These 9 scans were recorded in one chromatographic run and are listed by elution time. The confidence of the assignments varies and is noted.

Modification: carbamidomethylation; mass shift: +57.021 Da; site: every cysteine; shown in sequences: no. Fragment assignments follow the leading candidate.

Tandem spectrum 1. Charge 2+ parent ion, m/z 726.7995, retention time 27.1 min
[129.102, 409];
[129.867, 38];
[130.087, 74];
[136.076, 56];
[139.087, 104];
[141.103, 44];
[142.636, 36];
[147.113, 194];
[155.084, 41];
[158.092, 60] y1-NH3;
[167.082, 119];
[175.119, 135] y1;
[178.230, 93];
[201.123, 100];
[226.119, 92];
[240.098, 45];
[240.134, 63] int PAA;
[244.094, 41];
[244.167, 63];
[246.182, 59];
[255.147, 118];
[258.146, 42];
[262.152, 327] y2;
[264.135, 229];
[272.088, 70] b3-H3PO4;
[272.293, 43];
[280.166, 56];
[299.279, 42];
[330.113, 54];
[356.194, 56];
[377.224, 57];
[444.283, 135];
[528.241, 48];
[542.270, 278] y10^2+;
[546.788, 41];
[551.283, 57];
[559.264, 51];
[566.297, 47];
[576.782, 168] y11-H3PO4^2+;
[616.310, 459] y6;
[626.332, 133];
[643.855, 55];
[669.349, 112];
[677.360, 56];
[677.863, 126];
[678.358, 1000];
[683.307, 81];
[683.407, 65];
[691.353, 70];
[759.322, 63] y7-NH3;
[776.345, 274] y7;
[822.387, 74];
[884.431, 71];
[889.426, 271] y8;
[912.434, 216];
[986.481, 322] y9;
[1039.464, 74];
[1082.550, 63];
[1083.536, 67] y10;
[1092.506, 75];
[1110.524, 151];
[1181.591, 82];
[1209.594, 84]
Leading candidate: SDS(ph)PPLCPAADSR
Match probability: 0.95
Lower-ranked matches: n/a
Monoisotopic mass: 1451.5752 Da
Protein match: Pro-neuregulin-2, membrane-bound isoform (Nrg2, P56974)

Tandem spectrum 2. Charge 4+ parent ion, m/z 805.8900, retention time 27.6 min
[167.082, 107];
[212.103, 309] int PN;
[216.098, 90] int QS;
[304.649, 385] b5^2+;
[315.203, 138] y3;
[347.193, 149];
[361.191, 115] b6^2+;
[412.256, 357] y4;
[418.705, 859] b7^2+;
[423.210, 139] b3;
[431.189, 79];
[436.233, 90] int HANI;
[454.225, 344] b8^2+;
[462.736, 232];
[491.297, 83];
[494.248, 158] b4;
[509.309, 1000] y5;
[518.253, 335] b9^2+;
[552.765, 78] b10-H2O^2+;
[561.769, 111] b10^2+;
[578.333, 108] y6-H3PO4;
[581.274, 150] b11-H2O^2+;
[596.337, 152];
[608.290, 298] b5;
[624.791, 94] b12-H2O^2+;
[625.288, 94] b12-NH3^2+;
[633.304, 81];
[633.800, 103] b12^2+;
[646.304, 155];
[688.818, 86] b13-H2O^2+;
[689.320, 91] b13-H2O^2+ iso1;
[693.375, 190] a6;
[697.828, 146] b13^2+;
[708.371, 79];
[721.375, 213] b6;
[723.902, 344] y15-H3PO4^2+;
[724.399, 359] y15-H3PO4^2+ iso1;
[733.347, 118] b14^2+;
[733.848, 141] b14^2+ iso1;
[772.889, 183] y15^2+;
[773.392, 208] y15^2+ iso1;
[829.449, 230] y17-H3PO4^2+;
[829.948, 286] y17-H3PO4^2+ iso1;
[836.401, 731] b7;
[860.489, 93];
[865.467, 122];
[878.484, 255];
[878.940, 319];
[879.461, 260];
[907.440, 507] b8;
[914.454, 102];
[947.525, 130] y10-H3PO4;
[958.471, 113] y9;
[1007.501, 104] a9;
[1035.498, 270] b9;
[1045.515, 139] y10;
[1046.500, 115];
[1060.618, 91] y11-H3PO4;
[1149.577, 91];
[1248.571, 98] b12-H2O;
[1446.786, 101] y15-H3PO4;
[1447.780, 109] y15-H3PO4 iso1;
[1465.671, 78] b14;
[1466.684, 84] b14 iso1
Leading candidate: REHANIDAQSGSQAPNPSTTISPGKS(ph)PPPAK
Match probability: 0.85
Lower-ranked matches: REHANIDAQSGSQAPNPSTTIS(ph)PGKSPPPAK [0.10]
Too few site-determining ions to place the modification firmly.
Monoisotopic mass: 3219.5310 Da
Protein match: NAD-dependent protein deacetylase sirtuin-2 (Sirt2, Q8VDQ8)

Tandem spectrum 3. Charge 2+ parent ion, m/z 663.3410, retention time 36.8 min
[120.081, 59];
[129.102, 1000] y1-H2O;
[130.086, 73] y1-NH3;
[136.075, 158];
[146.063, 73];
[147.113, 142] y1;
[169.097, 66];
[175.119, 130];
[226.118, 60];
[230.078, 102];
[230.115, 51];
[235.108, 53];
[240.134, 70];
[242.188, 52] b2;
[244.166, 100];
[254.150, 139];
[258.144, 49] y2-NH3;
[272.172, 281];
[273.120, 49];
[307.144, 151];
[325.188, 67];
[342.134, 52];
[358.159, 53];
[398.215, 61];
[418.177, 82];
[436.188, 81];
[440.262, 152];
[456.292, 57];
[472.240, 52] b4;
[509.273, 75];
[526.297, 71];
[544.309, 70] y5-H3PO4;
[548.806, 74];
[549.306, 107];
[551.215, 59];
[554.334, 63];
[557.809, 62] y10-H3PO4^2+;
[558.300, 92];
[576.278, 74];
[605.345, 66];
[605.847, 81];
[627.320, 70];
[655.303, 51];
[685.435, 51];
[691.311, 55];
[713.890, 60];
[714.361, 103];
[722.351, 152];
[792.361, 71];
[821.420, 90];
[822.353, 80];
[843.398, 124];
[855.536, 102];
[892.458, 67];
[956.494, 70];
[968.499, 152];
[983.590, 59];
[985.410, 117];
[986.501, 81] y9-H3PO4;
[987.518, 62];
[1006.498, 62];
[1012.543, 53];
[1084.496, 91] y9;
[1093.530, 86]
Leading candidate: IKDDIVS(ph)SLQK
Match probability: 0.50
Lower-ranked matches: IKDDIVSS(ph)LQK [0.40]
Too few site-determining ions to place the modification firmly.
Protein match: Protein FAM81A (Fam81a, Q3UXZ6)

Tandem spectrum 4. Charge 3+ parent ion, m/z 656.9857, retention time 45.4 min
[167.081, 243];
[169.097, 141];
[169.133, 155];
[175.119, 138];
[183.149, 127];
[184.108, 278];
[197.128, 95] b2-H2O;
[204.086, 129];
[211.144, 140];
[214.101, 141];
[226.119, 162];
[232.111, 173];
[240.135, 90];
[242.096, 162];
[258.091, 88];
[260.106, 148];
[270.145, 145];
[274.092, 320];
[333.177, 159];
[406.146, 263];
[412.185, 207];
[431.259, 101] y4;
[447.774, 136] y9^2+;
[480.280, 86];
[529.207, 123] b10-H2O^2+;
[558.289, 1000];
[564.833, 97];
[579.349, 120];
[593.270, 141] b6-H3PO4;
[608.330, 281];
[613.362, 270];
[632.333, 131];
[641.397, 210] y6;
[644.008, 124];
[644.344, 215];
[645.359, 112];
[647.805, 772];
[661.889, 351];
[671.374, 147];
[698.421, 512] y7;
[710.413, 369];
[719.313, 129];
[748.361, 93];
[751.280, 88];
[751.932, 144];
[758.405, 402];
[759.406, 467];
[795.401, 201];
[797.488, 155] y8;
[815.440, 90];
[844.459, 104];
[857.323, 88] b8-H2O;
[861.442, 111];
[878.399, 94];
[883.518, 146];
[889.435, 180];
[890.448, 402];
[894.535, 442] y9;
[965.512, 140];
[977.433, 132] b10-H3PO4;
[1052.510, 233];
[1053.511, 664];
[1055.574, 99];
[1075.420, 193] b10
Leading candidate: LTHGDS(ph)PSEAPVGPLGQVK
Match probability: 0.80
Lower-ranked matches: LT(ph)HGDSPSEAPVGPLGQVK [0.05]; something else [0.15]
Too few site-determining ions to place the modification firmly.
Protein match: Extended synaptotagmin-1 (Esyt1, Q3U7R1)
Apparently also in the isolation window: QMYMSLPQGEK, charge 2, m/z 656.31; its peaks: b2 260.106, y3 333.177, y5 558.289, y6 671.374, y7 758.405, y9 1052.510

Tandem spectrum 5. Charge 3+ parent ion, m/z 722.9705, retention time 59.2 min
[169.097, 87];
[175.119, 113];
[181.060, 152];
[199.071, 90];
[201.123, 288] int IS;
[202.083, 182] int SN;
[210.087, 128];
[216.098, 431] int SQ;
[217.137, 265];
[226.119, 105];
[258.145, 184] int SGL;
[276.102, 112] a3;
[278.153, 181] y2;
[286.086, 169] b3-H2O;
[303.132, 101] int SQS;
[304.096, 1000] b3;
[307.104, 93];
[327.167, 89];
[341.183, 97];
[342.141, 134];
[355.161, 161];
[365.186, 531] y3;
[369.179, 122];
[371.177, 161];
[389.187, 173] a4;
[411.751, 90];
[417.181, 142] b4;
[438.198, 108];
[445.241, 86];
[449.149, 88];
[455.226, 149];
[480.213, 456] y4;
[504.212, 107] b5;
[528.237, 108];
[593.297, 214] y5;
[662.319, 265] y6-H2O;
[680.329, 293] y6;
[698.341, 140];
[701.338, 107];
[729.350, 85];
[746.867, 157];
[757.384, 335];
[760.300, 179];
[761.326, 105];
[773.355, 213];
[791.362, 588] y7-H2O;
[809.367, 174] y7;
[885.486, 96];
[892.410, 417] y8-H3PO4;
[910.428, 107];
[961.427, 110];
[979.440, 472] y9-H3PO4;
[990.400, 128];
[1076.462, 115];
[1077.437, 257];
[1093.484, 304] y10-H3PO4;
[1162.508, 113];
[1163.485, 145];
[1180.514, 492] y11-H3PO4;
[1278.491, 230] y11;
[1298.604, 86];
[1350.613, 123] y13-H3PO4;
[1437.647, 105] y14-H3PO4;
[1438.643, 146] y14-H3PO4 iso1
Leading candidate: GDMISQSGLSNST(ph)ESLDSMK
Match probability: 0.50
Lower-ranked matches: GDMISQSGLSNSTES(ph)LDSMK [0.40]; GDMISQSGLSNS(ph)TESLDSMK [0.10]
Too few site-determining ions to place the modification firmly.
Protein match: Disks large-associated protein 1 (Dlgap1, Q9D415)

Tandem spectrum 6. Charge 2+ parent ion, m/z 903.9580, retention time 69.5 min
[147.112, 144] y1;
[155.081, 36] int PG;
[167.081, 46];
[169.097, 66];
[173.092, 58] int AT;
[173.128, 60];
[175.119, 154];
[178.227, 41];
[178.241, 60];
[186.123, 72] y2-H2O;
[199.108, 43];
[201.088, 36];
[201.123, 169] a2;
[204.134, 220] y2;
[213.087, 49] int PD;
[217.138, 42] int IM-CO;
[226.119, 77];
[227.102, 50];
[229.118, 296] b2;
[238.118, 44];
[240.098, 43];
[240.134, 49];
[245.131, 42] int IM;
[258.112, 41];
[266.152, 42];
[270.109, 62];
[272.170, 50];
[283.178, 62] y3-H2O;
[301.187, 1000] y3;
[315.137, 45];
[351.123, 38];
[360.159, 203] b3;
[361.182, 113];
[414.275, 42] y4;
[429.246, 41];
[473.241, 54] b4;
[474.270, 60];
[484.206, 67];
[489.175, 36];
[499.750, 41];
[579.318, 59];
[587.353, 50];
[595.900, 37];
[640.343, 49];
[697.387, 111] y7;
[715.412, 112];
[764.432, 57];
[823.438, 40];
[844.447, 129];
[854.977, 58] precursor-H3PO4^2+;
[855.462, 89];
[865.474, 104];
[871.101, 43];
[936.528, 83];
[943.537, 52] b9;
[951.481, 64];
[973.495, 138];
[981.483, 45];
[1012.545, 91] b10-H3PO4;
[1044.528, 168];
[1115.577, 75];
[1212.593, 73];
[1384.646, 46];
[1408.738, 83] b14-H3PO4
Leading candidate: DIMLATGKLS(ph)PDAIPGK
Match probability: 0.98
Lower-ranked matches: n/a
Monoisotopic mass: 1805.8998 Da
Protein match: Fatty acid synthase (Fasn, P19096)

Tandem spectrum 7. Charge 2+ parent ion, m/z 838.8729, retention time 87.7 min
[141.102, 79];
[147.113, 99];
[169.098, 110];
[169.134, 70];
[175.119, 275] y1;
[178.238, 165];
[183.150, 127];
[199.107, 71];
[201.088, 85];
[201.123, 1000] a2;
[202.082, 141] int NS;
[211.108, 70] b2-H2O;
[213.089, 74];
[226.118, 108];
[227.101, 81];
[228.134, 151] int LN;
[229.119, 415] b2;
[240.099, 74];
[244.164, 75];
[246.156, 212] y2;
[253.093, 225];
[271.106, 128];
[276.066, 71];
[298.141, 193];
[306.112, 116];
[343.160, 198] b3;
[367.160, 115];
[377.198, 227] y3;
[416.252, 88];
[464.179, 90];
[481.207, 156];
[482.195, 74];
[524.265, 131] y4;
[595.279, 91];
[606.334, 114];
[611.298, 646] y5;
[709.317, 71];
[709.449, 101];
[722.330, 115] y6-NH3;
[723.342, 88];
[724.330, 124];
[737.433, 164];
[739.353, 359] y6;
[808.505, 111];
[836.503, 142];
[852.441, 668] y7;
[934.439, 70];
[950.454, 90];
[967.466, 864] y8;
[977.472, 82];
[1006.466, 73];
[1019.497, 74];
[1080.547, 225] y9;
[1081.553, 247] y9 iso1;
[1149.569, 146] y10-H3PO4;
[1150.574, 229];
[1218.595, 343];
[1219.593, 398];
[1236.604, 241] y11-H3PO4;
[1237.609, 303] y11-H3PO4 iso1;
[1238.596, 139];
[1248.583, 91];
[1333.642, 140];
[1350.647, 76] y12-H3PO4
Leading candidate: DLNSS(ph)IDLQSFMAR
Match probability: 0.85
Lower-ranked matches: DLNS(ph)SIDLQSFMAR [0.15]
Too few site-determining ions to place the modification firmly.
Monoisotopic mass: 1675.7277 Da
Protein match: Ras/Rap GTPase-activating protein SynGAP (Syngap1, F6SEU4)

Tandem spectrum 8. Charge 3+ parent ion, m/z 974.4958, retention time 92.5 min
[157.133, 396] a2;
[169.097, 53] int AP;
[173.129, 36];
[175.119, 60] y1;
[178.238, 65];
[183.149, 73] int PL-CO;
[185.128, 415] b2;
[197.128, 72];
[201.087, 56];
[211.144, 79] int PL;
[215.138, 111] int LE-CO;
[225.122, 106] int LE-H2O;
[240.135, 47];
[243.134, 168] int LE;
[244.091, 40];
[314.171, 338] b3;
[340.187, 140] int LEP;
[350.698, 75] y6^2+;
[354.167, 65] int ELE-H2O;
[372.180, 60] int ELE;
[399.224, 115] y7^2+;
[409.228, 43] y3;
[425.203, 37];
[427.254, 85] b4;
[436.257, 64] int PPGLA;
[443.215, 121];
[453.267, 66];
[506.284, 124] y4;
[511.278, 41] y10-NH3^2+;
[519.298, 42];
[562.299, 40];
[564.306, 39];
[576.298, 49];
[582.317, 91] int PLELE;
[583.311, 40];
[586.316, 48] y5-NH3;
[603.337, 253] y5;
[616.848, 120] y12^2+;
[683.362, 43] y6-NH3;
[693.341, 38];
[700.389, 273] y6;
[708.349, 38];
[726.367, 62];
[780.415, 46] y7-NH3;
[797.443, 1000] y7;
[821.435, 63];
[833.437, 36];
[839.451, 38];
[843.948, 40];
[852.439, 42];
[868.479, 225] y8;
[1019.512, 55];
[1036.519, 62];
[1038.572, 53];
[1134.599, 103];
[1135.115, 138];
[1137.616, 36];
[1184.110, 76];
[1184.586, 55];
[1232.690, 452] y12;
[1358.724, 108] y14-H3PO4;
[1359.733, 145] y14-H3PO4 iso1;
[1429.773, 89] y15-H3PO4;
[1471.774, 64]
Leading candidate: ALELEPLELEGSLAGS(ph)PPGLAPPPPPHR
Match probability: 0.90
Lower-ranked matches: n/a
Monoisotopic mass: 2920.4736 Da
Protein match: Proline-rich protein 7 (Prr7, Q3V0I2)

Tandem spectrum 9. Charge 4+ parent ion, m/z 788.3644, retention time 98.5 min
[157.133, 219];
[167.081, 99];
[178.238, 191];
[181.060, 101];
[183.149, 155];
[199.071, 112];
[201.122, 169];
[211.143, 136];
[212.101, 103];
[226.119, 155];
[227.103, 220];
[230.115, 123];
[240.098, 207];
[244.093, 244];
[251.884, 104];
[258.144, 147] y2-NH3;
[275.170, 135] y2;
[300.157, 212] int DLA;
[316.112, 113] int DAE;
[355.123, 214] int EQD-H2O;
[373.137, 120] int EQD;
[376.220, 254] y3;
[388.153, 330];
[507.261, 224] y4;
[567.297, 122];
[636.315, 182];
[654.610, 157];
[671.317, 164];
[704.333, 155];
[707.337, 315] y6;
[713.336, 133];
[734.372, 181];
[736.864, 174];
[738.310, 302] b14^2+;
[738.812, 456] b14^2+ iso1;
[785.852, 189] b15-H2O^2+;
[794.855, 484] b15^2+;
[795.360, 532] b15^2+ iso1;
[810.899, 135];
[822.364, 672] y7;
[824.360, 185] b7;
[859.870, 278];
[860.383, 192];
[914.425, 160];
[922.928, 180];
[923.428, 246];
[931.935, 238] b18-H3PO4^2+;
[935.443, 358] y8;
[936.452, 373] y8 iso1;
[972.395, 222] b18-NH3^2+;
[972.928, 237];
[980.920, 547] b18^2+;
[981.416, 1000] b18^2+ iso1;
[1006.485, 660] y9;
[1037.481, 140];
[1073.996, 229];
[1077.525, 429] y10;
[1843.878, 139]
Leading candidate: KKSEPSS(ph)PDHGSSAIEQDLAALDAEMTQK
Match probability: 0.45
Lower-ranked matches: KKS(ph)EPSSPDHGSSAIEQDLAALDAEMTQK [0.20]; KKSEPS(ph)SPDHGSSAIEQDLAALDAEMTQK [0.15]; something else [0.20]
Too few site-determining ions to place the modification firmly.

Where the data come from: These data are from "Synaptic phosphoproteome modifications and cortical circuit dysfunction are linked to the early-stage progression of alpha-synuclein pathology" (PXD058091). Sample origin: Mus musculus. Proteins were digested with trypsin. Fragment spectra were generated by HCD and measured on Orbitrap Fusion Lumos.